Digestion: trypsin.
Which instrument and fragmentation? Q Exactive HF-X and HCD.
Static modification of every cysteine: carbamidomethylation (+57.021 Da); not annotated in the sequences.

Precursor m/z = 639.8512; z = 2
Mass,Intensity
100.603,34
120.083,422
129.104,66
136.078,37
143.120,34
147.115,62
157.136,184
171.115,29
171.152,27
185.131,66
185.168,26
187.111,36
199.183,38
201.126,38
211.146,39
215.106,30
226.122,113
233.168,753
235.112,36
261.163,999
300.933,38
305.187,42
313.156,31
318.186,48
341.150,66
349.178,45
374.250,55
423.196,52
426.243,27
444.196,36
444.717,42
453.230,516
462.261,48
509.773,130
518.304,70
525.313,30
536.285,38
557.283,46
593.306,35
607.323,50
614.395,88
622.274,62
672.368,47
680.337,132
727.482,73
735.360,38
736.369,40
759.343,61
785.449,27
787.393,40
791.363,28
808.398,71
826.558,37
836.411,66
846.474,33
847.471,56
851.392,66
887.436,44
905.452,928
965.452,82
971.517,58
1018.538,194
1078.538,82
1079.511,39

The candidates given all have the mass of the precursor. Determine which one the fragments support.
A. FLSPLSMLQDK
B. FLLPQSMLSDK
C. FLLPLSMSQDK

FLLPQSMLSDK, option B.

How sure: 99%
Fragment annotation: 261.163 = b2 | 905.452 = y8 | 233.168 = a2 | 453.230 = y8^2+ | 120.083 = Imm-F | 1018.538 = y9 | 680.337 = y6 | 509.773 = y9^2+ | 226.122 = PQ internal | 808.398 = y7 | 129.104 = y1-H2O | 147.115 = y1 | 374.250 = b3 | 462.261 = y4 | 557.283 = PQSML internal | 349.178 = y3 | 887.436 = y8-H2O | 444.717 = y8-NH3^2+ | 211.146 = LP internal | 201.126 = LS internal | 444.196 = PQSM internal | 593.306 = y5 | 313.156 = PQS internal | 426.243 = LPQS internal